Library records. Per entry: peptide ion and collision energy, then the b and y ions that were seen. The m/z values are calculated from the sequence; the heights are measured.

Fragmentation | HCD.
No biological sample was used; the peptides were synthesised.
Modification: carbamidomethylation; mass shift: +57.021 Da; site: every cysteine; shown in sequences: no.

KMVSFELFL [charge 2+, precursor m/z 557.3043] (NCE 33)
132.102 492 = y1
260.143 23 = b2
279.170 640 = y2
359.211 160 = b3
446.243 51 = b4
491.757 36 = b8++
593.312 152 = b5
722.354 733 = b6
755.397 392 = y6
835.438 999 = b7
982.507 219 = b8

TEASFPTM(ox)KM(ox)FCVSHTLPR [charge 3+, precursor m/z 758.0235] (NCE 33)
175.119 383 = y1
231.098 999 = b2
272.172 289 = y2
302.135 350 = b3
312.185 52 = y5++
385.256 80 = y3
389.167 234 = b4
486.303 206 = y4
623.362 190 = y5
710.394 380 = y6
809.463 80 = y7
868.918 788 = y14++
942.452 78 = y15++
969.493 295 = y8
1021.486 195 = y17++
1116.562 266 = y9
1263.597 96 = y10

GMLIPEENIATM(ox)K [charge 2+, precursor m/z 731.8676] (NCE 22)
147.113 4 = y1
189.069 73 = b2
294.148 6 = y2
302.153 767 = b3
395.196 19 = y3
415.237 314 = b4
466.233 18 = y4
512.290 5 = b5
524.753 353 = y9++
579.317 4 = y5
581.295 90 = y10++
637.837 9 = y11++
641.333 1 = b6
693.360 12 = y6
770.375 3 = b7
822.403 11 = y7
884.418 2 = b8
951.445 12 = y8
997.502 5 = b9
1048.498 999 = y9
1068.539 6 = b10
1161.582 34 = y10
1169.587 2 = b11
1274.666 5 = y11
1316.622 2 = b12

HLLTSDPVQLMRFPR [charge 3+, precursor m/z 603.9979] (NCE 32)
175.119 43 = y1
251.150 401 = b2
272.172 20 = y2
364.234 23 = b3
382.701 14 = b7++
419.240 14 = y3
474.266 13 = y7++
572.326 999 = y9++
629.840 36 = y10++
667.341 85 = b6
673.356 61 = y11++
723.880 238 = y12++
780.422 853 = y13++
836.964 358 = y14++

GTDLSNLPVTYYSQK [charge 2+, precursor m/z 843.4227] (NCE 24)
147.113 16 = y1
159.076 6 = b2
274.103 111 = b3
275.171 12 = y2
362.203 73 = y3
387.187 55 = b4
474.219 54 = b5
493.253 7 = y8++
525.267 86 = y4
549.795 3 = y9++
588.262 35 = b6
650.333 5 = y11++
688.330 61 = y5
701.346 168 = b7
706.875 9 = y12++
764.388 3 = y13++
789.378 97 = y6
798.399 6 = b8
888.446 20 = y7
897.468 16 = b9
985.499 999 = y8
998.515 10 = b10
1098.583 127 = y9
1161.579 12 = b11
1212.626 134 = y10
1299.658 171 = y11
1324.642 8 = b12
1411.674 2 = b13
1412.742 8 = y12
1527.769 6 = y13
1539.733 3 = b14

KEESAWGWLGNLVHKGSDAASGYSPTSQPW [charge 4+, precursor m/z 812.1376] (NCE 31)
205.097 99 = y1
258.145 23 = b2
302.150 999 = y2
387.187 13 = b3
544.264 11 = b9++
545.257 22 = b5
686.338 26 = b12++
715.341 10 = y6
731.336 33 = b6
761.038 19 = b22+++
788.357 46 = b7
804.402 26 = b14++
839.072 23 = y24+++
844.403 37 = b24+++
876.754 19 = b25+++
910.437 22 = b26+++
939.447 17 = b27+++
974.437 58 = b8
982.134 10 = b28+++
997.990 17 = b18++
1033.508 20 = b19++
1069.027 34 = b20++
1087.521 32 = b9
1112.543 19 = b21++
1141.053 27 = b22++
1222.585 57 = b23++
1258.104 57 = y24++
1258.585 26 = b11
1266.101 90 = b24++
1371.669 13 = b12
1470.738 20 = b13

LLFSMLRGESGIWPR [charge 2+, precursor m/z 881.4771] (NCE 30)
175.119 670 = y1
227.175 452 = b2
272.172 566 = y2
458.251 156 = y3
592.316 74 = b5
694.859 94 = y12++
715.389 777 = y6
861.502 148 = b7
901.453 999 = y8
1047.566 366 = b9
1191.619 120 = b11
1304.703 672 = b12
1490.782 719 = b13

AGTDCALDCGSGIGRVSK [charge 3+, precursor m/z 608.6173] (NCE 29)
129.066 98 = b2
147.113 70 = y1
230.114 99 = b3
234.145 64 = y2
330.214 19 = y6++
333.213 15 = y3
345.140 79 = b4
358.724 57 = y7++
402.240 26 = y8++
430.751 40 = y9++
505.171 40 = b5
510.766 344 = y10++
546.336 210 = y5
568.280 448 = y11++
576.208 34 = b6
624.822 560 = y12++
659.420 56 = y6
660.340 786 = y13++
689.292 26 = b7
716.441 155 = y7
740.356 999 = y14++
797.869 840 = y15++
803.473 85 = y8
804.319 20 = b8
848.393 260 = y16++
860.495 122 = y9
876.904 305 = y17++
1020.526 109 = y10
1135.552 87 = y11
1248.636 22 = y12
1319.674 12 = y13